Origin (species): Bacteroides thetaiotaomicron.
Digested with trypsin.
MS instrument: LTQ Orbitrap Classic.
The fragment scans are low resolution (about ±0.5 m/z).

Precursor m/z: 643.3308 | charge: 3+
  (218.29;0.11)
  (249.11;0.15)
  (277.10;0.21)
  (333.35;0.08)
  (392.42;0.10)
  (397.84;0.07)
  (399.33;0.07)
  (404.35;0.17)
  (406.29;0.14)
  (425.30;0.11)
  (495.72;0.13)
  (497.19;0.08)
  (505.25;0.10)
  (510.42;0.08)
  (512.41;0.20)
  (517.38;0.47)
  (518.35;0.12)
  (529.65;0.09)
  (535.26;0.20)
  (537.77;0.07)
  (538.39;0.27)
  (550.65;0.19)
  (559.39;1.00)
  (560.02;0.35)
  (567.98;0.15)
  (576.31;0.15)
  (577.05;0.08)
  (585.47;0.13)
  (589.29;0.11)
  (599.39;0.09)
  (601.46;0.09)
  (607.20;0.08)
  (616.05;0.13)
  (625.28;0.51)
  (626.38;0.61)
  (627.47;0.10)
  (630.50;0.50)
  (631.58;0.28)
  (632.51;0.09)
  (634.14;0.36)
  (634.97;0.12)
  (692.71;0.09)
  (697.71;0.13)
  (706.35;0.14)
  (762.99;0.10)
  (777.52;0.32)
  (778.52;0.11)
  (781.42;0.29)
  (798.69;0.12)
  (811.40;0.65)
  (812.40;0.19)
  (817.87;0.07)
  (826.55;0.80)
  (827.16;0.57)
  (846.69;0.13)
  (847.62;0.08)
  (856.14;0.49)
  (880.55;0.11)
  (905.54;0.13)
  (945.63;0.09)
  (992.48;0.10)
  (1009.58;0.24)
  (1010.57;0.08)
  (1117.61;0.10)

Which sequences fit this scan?
YIKENYPDQFIIADAK
Certainty: 99%

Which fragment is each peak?
218.29 [y2] | 277.10 [b2] | 333.35 [y3] | 404.35 [y4] | 406.29 [b6^2] | 512.41 [b8^2] | 517.38 [y5] | 518.35 [y5 iso1] | 559.39 [y10^2] | 576.31 [b9^2] | 589.29 [y15^3] | 630.50 [y6] | 706.35 [b11^2] | 777.52 [y7] | 778.52 [y7 iso1] | 798.69 [b13^2] | 811.40 [b6] | 812.40 [b6 iso1] | 826.55 [y14^2] | 856.14 [b14^2] | 880.55 [a7] | 905.54 [y8] | 1117.61 [y10]

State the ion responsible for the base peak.
The ion observed at m/z 559.39 is y10^2. It represents the last 10 residues (PDQFIIADAK), charge 2+.